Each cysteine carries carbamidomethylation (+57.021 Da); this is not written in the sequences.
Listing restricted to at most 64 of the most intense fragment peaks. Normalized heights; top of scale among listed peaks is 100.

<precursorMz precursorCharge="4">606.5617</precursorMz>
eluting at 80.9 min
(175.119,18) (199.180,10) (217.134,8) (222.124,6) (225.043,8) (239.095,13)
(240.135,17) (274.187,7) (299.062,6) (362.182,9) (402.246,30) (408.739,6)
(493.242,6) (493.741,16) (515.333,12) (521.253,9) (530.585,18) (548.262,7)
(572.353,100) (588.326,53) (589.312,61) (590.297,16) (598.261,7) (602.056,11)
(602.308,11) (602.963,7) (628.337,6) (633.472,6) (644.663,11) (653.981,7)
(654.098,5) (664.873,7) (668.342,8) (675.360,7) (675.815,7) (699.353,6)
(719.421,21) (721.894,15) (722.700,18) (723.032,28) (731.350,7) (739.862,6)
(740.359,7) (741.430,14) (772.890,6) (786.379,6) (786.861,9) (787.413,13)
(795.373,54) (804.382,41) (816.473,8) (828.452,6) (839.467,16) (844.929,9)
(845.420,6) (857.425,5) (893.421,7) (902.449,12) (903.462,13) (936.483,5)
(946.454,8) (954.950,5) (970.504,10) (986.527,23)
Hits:
1. EKYAKDDMNIRDQPFGIQVR	confident, 99%
Modifications: none | Molecular formula: C105H167N31O33S | Theoretical neutral mass: 2422.2063 Da | Mass error: +4.7 ppm | Matched intensity: 52% | Cleavages seen: 16 of 19 | Protein: Corepressor interacting with RBPJ 1 (CIR1, Q86X95) | Residues: 105-124 | Observed mass: 2422.218 Da | Order not fixed by the main ion series: E1-K2, I10-D12
Peaks accounted for: y1 175.12, y2 274.19, y3 402.25, y4 515.33, y5 572.35, y6 719.42, y7 816.47, y7++ 408.74, y11++ 664.87, y12++ 721.89, y13++ 787.41, y14++ 844.93, y15++ 902.45, y16+++ 644.66, y17+++ 668.34, y18+++ 722.70, b12++ 740.36, b13++ 804.38, b16++ 954.95, b2-H2O 240.14, b12-H2O++ 731.35, b13-H2O++ 795.37, prec-H2O++++ 602.06, prec-NH3++++ 602.31, y18+++ iso1 723.03

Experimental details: Source species: Homo sapiens. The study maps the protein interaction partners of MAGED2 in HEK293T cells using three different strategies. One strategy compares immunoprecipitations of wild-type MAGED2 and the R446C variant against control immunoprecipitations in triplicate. The sample: strain: HEK293T; material: cells. Protease used: trypsin. The experiment used HCD for fragmentation.